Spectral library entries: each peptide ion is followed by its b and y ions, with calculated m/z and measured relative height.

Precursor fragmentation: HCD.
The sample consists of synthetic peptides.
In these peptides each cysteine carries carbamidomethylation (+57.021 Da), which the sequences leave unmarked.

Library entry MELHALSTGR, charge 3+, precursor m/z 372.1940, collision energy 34
175.119 : 40 (y1)
232.140 : 13 (y2)
256.120 : 3 (b4++)
261.090 : 4 (b2)
333.188 : 15 (y3)
371.204 : 31 (y7++)
374.174 : 2 (b3)
420.220 : 65 (y4)
427.746 : 2 (y8++)
492.267 : 2 (y9++)
511.233 : 5 (b4)
533.304 : 63 (y5)
582.270 : 2 (b5)
604.341 : 100 (y6)
741.400 : 13 (y7)

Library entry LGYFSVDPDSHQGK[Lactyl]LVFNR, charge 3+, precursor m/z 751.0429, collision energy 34
171.113 : 9 (b2)
175.119 : 11 (y1)
289.162 : 7 (y2)
334.176 : 26 (b3)
436.230 : 24 (y3)
481.245 : 1 (b4)
535.299 : 16 (y4)
585.823 : 10 (y9++)
629.339 : 24 (y10++)
648.383 : 17 (y5)
686.852 : 5 (y11++)
735.378 : 100 (y12++)
782.372 : 1 (b7)
792.892 : 22 (y13++)
842.426 : 8 (y14++)
848.499 : 7 (y6)
885.942 : 25 (y15++)
905.520 : 50 (y7)
959.476 : 15 (y16++)
1033.579 : 38 (y8)
1041.008 : 1 (y17++)
1069.519 : 4 (y18++)
1170.638 : 13 (y9)
1257.670 : 12 (y10)
1372.697 : 5 (y11)
1469.750 : 19 (y12)
1584.776 : 5 (y13)
1683.845 : 1 (y14)
1770.877 : 1 (y15)

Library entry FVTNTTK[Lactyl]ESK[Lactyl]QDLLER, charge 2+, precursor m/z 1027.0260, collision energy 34
175.119 : 94 (y1)
247.144 : 29 (b2)
304.162 : 20 (y2)
348.192 : 16 (b3)
530.330 : 46 (y4)
645.357 : 26 (y5)
773.415 : 34 (y6)
953.492 : 100 (y15++)
973.531 : 33 (y7)
1060.563 : 75 (y8)
1189.606 : 96 (y9)
1389.722 : 67 (y10)
1490.770 : 75 (y11)
1591.817 : 25 (y12)
1806.908 : 17 (y14)

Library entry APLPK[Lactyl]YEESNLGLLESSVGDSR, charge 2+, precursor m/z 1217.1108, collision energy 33
169.097 : 36 (b2)
175.119 : 100 (y1)
262.151 : 79 (y2)
434.199 : 20 (y4)
707.332 : 16 (y7)
836.374 : 19 (y8)
949.458 : 25 (y9)
1076.524 : 22 (y19++)
1119.564 : 40 (y11)
1232.648 : 23 (y12)
1346.691 : 24 (y13)
1433.723 : 35 (y14)

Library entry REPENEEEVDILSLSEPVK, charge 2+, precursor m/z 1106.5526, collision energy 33
147.113 : 36 (y1)
246.181 : 17 (y2)
343.234 : 100 (y3)
614.260 : 32 (b10++)
985.593 : 18 (y9)
1013.417 : 20 (b8)
1227.512 : 85 (b10)
1340.596 : 38 (b11)
1453.681 : 17 (b12)
1540.713 : 17 (b13)
1869.871 : 44 (b16)

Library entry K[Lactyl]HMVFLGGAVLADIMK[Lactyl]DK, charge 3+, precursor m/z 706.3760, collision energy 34
147.113 : 11 (y1)
262.140 : 10 (y2)
338.182 : 13 (b2)
443.236 : 8 (b7++)
462.256 : 40 (y3)
469.223 : 12 (b3)
471.747 : 26 (b8++)
507.265 : 9 (b9++)
556.800 : 4 (b10++)
568.291 : 15 (b4)
593.296 : 35 (y4)
706.374 : 35 (b13++)
706.380 : 35 (y5)
715.360 : 19 (b5)
821.407 : 49 (y6)
828.436 : 18 (b15++)
828.444 : 18 (b6)
885.465 : 6 (b7)
892.444 : 72 (y7)
942.487 : 48 (b8)
1005.529 : 53 (y8)
1013.524 : 100 (b9)
1104.597 : 7 (y9)
1112.592 : 31 (b10)
1289.677 : 3 (y12)

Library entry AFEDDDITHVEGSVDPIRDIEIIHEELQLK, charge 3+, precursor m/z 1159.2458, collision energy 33
147.113 : 26 (y1)
219.113 : 28 (b2)
260.197 : 18 (y2)
388.255 : 17 (y3)
501.340 : 21 (y4)
630.382 : 11 (y5)
693.236 : 17 (b6)
759.425 : 17 (y6)
896.484 : 36 (y7)
923.525 : 100 (y15++)
1044.427 : 15 (b9)
1102.600 : 19 (y19++)
1143.495 : 20 (b10)
1167.121 : 16 (y20++)
1177.543 : 16 (b21++)
1234.085 : 15 (b22++)
1285.185 : 17 (y22++)
1290.627 : 20 (b23++)
1335.708 : 18 (y23++)
1392.250 : 12 (y24++)
1564.791 : 17 (y27++)
1630.687 : 18 (b15)

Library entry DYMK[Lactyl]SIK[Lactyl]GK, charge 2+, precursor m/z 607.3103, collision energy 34
147.113 : 9 (y1)
204.134 : 31 (y2)
279.098 : 50 (b2)
349.147 : 2 (b5++)
402.745 : 5 (y6++)
404.250 : 68 (y3)
410.138 : 5 (b3)
468.265 : 15 (y7++)
517.334 : 21 (y4)
604.366 : 100 (y5)
610.254 : 4 (b4)
804.483 : 76 (y6)
935.523 : 50 (y7)

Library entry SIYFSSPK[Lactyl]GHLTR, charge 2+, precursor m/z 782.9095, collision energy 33
175.119 : 15 (y1)
201.123 : 33 (b2)
276.167 : 7 (y2)
364.187 : 23 (b3)
389.251 : 5 (y3)
440.754 : 18 (y7++)
484.270 : 9 (y8++)
526.310 : 5 (y4)
527.786 : 3 (y9++)
583.331 : 13 (y5)
601.320 : 6 (y10++)
682.852 : 7 (y11++)
783.447 : 100 (y6)
880.500 : 72 (y7)
967.532 : 38 (y8)
1054.564 : 86 (y9)
1201.632 : 48 (y10)
1364.696 : 30 (y11)

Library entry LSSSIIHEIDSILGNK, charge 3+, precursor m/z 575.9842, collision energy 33
147.113 : 18 (y1)
201.123 : 55 (b2)
261.156 : 23 (y2)
288.155 : 21 (b3)
318.177 : 65 (y3)
375.187 : 18 (b4)
431.261 : 54 (y4)
434.232 : 2 (b8++)
488.271 : 6 (b5)
544.345 : 7 (y5)
548.288 : 1 (b10++)
563.299 : 93 (y10++)
619.841 : 30 (y11++)
631.377 : 35 (y6)
676.383 : 8 (y12++)
719.899 : 17 (y13++)
746.404 : 37 (y7)
763.415 : 68 (y14++)
790.420 : 9 (b15++)
806.931 : 84 (y15++)
859.488 : 46 (y8)
867.457 : 12 (b8)
988.531 : 82 (y9)
1095.568 : 7 (b10)
1125.590 : 100 (y10)
1182.600 : 9 (b11)
1238.674 : 25 (y11)
1295.684 : 9 (b12)
1351.758 : 2 (y12)

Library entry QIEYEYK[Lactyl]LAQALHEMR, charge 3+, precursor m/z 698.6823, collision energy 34
175.119 : 26 (y1)
242.150 : 15 (b2)
286.634 : 12 (y4++)
306.159 : 28 (y2)
371.193 : 6 (b3)
378.695 : 6 (y6++)
435.202 : 23 (y3)
442.724 : 4 (y7++)
478.243 : 13 (y8++)
534.785 : 16 (y9++)
572.261 : 48 (y4)
634.843 : 20 (y10++)
663.298 : 2 (b5)
685.345 : 33 (y5)
716.374 : 19 (y11++)
756.382 : 57 (y6)
780.896 : 12 (y12++)
862.427 : 11 (y13++)
884.441 : 56 (y7)
926.949 : 5 (y14++)
955.478 : 100 (y8)
1068.562 : 69 (y9)
1268.678 : 19 (y10)
1431.741 : 6 (y11)
1560.784 : 2 (y12)